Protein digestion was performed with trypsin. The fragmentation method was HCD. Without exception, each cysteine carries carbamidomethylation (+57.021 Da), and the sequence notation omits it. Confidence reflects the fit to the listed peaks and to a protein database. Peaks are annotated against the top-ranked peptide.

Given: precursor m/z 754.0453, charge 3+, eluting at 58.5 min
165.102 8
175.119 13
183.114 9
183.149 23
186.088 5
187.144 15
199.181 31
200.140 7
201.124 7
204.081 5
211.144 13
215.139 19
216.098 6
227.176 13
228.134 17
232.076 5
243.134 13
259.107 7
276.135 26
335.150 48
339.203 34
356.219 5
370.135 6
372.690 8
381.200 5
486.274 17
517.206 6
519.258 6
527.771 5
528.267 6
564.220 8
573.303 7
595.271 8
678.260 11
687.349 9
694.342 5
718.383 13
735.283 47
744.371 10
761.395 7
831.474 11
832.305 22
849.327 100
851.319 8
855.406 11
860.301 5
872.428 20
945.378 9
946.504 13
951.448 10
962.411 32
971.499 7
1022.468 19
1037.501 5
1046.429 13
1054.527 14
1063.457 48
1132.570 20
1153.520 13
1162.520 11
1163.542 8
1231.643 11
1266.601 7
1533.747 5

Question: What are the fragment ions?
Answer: 175.119 (y(1) +R), 335.150 (y(2) +C), 564.220 (y(4) +ND), 678.260 (y(5) +N), 735.283 (y(6) +G), 849.327 (y(7) +N), 962.411 (y(8) +I), 1063.457 (y(9) +T), 1162.520 (y(10) +V), 227.176 (b(2) +LI), 832.305 (y(7)-NH3), 945.378 (y(8)-NH3), 1046.429 (y(9)-NH3), 199.181 (a(2)), 183.114 (internal VT-H2O), 183.149 (internal IP-CO), 186.088 (internal GQ), 187.144 (internal TI-CO), 200.140 (internal QV-CO), 201.124 (internal VT), 211.144 (internal IP), 215.139 (internal TI), 228.134 (internal QV), 276.135 (internal QF), 339.203 (internal PIQ), 486.274 (internal PIQF), 573.303 (internal PIQFS), 687.349 (internal PIQFSN)

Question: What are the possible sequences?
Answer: LIPIQFSNGQVTINGNNDCR (0.99)